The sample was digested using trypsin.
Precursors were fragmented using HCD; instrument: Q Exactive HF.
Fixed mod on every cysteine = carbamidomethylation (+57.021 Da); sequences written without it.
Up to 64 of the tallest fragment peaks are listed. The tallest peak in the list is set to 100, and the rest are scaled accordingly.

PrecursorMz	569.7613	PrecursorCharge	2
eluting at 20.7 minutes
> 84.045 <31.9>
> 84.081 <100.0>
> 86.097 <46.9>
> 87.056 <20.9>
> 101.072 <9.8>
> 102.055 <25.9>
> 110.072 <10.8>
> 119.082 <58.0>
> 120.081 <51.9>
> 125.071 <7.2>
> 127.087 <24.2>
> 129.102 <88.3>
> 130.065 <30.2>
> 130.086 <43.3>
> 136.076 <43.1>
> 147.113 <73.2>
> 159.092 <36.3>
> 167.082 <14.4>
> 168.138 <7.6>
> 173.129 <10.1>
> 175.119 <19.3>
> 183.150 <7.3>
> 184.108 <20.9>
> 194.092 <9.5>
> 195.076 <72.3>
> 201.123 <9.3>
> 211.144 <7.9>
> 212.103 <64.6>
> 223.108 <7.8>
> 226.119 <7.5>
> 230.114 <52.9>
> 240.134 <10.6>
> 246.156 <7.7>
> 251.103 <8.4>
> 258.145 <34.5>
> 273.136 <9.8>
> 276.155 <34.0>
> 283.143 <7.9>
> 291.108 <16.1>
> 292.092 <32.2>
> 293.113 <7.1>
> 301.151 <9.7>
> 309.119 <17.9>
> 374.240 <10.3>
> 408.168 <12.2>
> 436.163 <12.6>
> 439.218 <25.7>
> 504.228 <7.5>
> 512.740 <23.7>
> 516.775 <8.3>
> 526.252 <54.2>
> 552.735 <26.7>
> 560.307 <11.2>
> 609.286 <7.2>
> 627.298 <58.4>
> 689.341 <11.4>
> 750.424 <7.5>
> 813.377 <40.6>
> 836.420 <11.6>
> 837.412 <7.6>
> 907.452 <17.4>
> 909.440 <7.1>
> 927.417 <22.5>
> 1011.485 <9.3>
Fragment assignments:
84.045 imm(E-H2O)
84.081 imm(K-NH3)
87.056 a1
102.055 imm(E)
129.102 y1-H2O
130.086 y1-NH3
136.076 imm(Y)
147.113 y1
159.092 imm(W)
184.108 a2
194.092 b2-H2O
195.076 b2-NH3
212.103 b2
223.108 int. SY-CO
251.103 int. SY
258.145 y2-H2O
276.155 y2
293.113 int. YE
309.119 b3-NH3
439.218 y3
504.228 y8-NH3++
512.740 y8++
526.252 y4
609.286 y5-H2O
627.298 y5
813.377 y6
927.417 y7
Top candidate: NPNWTSYEK [99%]
Modifications: none; Elemental formula: C51H71N13O17; Intensity explained: 61%; Cleavages seen: 8 of 8; Order not shown by the fragments: none